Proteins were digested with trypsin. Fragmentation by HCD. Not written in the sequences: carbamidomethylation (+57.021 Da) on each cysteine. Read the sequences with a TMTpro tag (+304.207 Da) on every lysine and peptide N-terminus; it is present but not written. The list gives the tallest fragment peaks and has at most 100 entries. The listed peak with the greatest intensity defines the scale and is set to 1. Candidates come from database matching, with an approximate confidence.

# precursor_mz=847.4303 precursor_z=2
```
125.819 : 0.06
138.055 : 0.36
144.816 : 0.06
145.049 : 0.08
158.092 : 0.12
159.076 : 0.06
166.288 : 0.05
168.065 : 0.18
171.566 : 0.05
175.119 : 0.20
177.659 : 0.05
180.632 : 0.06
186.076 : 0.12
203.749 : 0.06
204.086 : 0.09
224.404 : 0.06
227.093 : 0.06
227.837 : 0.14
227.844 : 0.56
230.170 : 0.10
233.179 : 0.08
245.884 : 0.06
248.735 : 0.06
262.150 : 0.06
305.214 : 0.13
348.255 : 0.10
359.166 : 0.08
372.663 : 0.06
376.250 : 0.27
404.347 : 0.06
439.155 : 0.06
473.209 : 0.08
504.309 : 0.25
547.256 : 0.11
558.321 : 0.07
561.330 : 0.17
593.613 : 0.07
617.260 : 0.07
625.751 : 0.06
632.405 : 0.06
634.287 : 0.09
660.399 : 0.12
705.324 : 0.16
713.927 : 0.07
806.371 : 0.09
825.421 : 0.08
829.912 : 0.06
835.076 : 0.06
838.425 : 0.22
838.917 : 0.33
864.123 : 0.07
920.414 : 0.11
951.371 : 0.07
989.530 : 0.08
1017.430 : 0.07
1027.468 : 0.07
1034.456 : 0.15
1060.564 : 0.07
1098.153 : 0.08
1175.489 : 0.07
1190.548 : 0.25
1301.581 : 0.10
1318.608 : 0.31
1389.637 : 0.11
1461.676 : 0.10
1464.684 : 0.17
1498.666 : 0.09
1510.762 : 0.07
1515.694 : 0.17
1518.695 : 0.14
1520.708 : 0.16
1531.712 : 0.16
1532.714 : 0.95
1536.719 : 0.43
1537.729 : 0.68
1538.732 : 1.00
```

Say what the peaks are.
175.119 y1 +R, 262.150 y2 +S, 547.256 y5 +GNN, 634.287 y6 +S, 705.324 y7 +A, 806.371 y8 +T, 920.414 y9 +N, 1034.456 y10 +N, 1190.548 y12 +GV, 1318.608 y13 +Q, 376.250 b1 +A, 504.309 b2 +Q, 561.330 b3 +G, 660.399 b4 +V, 989.530 b7 +NNT, 1060.564 b8 +A, 158.092 y1-NH3, 359.166 y3-NH3, 473.209 y4-NH3, 617.260 y6-NH3, 1017.430 y10-NH3, 1301.581 y13-NH3, 348.255 a1, 632.405 a4, 838.425 p-H2O++, 838.917 p-NH3++, 305.214 intact tag

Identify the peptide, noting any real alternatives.
AQGVNNTASGNNSR 99%